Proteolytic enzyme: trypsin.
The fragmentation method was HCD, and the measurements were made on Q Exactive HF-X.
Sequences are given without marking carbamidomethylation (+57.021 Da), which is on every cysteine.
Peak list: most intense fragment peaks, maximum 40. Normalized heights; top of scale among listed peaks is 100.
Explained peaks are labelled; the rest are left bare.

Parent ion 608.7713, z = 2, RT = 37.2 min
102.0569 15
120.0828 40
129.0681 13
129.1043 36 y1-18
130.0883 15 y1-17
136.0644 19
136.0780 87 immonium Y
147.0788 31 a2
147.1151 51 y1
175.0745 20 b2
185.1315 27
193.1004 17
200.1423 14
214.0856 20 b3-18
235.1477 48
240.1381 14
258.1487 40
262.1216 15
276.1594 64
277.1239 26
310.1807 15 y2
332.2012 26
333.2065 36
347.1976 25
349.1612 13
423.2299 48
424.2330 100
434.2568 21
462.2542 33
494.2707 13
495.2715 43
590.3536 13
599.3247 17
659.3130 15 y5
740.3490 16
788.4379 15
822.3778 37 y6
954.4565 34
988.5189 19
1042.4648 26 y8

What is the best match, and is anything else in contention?
SSGYYDAYYK (99%)

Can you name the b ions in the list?
b2.